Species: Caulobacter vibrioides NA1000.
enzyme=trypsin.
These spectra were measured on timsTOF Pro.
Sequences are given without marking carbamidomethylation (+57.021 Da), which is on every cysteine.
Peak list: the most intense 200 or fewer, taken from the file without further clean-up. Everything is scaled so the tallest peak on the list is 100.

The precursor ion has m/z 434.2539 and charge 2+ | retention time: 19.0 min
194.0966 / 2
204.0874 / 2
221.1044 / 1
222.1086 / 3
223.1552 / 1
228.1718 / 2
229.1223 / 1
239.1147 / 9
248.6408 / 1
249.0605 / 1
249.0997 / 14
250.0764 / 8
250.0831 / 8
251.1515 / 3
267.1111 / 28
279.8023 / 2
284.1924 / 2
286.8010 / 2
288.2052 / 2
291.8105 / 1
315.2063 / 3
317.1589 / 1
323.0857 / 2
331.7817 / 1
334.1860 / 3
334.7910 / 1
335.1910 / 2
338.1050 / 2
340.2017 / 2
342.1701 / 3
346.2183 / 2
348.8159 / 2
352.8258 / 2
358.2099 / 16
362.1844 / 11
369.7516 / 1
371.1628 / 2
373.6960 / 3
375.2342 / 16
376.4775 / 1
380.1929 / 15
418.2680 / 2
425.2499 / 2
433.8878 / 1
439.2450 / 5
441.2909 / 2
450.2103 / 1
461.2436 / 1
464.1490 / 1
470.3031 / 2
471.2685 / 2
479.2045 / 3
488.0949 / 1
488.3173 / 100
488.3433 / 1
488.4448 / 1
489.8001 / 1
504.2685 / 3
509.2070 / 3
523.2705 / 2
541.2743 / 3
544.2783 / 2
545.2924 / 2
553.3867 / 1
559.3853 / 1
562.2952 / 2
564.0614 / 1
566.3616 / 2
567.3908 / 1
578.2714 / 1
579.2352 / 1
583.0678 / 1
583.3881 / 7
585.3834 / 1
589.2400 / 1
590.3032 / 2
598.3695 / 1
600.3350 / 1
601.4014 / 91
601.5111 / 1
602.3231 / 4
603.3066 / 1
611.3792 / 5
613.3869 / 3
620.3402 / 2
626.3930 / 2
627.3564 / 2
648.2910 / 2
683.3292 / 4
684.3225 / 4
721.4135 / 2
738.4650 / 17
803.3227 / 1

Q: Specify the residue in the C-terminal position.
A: R, that is, arginine.

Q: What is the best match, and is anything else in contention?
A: EHIISLR
P(correct): 0.99

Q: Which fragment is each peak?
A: HI-CO internal 223.16, a2 239.11, b2-H2O 249.10, HI internal 251.15, b2 267.11, y2 288.21, y3-NH3 358.21, b3-H2O 362.18, y3 375.23, b3 380.19, p-H2O^2 425.25, y4-H2O 470.30, y4 488.32, b5-H2O 562.30, y5-H2O 583.39, y5 601.40, y6 738.47

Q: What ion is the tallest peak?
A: That peak, m/z 488.3173, is y4: the last 4 residues (ISLR), charge 1+.

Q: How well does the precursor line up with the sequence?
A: The mass error is -4.8 ppm, as the calculated m/z is 434.2560.

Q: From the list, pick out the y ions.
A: y2, y3, y4, y5 and y6.

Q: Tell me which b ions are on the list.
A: b2 and b3.